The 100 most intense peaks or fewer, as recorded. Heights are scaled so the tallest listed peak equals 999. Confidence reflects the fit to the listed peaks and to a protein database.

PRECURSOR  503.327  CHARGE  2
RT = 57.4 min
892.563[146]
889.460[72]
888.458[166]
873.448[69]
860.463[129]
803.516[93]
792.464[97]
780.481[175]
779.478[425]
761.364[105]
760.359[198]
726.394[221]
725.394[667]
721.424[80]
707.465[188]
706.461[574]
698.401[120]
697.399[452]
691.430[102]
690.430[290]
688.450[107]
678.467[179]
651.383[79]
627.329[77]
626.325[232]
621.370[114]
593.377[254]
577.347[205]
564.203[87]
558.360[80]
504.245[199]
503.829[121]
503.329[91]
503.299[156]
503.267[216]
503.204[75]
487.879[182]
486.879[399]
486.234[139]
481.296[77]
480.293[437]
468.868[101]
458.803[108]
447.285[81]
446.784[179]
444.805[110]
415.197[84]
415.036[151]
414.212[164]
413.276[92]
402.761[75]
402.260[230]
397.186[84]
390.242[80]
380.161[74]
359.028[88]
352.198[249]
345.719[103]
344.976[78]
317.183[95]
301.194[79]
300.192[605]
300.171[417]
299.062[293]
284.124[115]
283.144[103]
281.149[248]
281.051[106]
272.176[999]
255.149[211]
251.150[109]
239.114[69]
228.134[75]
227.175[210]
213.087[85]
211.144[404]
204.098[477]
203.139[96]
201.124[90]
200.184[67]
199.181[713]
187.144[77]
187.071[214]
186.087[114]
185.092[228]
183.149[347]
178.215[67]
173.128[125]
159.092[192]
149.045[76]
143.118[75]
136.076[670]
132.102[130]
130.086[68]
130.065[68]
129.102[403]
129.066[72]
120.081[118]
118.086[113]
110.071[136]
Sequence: LLKTHLPLA (secure)
Modified residues: none; Molecular formula: C48H84N12O11; Theoretical neutral mass: 1004.6383 Da; Backbone bonds with an ion: 7 of 8; Neutral mass: 1004.639 Da; Order not shown by the fragments: T4-H5
Peak annotations: 199.181 (a2) | 300.192 (y3) | 706.461 (b6) | 480.293 (int LKTH) | 779.478 (y7) | 593.377 (b5) | 352.198 (int THL) | 402.260 (b7²⁺) | 227.175 (b2) | 707.465 (b6 isotope) | 678.467 (a6) | 446.784 (y8²⁺) | 780.481 (y7 isotope) | 892.563 (y8) | 110.071 (immonium H) | 458.803 (b8²⁺) | 688.450 (b6-H2O) | 203.139 (y2) | 803.516 (b7) | 413.276 (y4) | 503.329 (precursor²⁺) | 447.285 (y8²⁺ isotope) | 390.242 (y7²⁺) | 301.194 (y3 isotope) | 651.383 (y6) | 481.296 (int LKTH isotope) | 402.761 (b7²⁺ isotope) | 200.184 (a2 isotope)

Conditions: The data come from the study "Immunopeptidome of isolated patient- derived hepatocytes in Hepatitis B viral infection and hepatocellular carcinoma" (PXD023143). Sample species: Homo sapiens. Sample conditions: extract: HLA-I bound peptides (immunoprecipitation). Proteolytic digestion was not part of the sample preparation. Spectra were acquired by HCD fragmentation; the instrument was Orbitrap Fusion Lumos.